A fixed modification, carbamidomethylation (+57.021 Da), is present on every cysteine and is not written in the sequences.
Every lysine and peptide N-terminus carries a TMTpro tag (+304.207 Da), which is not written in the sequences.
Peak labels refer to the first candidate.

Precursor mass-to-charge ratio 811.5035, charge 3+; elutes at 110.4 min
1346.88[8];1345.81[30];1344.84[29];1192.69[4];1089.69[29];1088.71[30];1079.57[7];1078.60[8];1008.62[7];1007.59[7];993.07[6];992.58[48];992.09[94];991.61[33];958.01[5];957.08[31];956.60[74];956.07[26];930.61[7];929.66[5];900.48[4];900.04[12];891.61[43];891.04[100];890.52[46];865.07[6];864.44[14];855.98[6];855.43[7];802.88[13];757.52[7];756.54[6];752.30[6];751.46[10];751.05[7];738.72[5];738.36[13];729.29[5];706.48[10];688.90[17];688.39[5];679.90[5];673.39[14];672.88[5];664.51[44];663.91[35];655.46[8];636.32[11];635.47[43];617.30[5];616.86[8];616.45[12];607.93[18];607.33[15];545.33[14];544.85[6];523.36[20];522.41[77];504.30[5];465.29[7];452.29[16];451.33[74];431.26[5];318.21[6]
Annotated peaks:
451.33 → y1
522.41 → y2
635.47 → y3
318.21 → y3++
706.48 → y4
1088.71 → y8
545.33 → y8++
616.45 → b3
929.66 → b6
616.86 → b9++
1344.84 → b10
673.39 → b10++
864.44 → b14++
956.07 → b16++
992.09 → b17++
504.30 → y2-H2O
607.33 → b9-H2O++
663.91 → b10-H2O++
890.52 → b15-H2O++
452.29 → y1 13C
523.36 → y2 13C
636.32 → y3 13C
1345.81 → b10 13C
Top hit: TPLTVITNSLPAITALAK
Match probability: 0.90
Alternative assignments: none
Modifications: only the fixed ones
Chemical formula: C99[13C]14H196N22[15N]4O31
Calculated monoisotopic mass: 2431.4911 Da
Bonds covered: 8 of 17
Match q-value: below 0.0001
Protein: Lactose phosphotransferase system repressor (KY5_0776, A0A291Q2U8)
Residues: 122-139
Species: Streptomyces formicae
Neutral mass: 2431.489 Da
Residues whose order the peaks leave open: T1-L3, T4-I6, T7-S9, P11-T14

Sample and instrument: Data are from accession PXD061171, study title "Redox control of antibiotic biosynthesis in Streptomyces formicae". The sample comes from Streptomyces formicae. Sample details: material: whole-cell biomass; medium: SFM agar; time: 5 days growth. Proteins were subjected to digestion with trypsin. Peptides were fragmented with CID and the spectra were recorded on Orbitrap Eclipse. Low-resolution MS/MS; allow 0.5 m/z on fragment masses.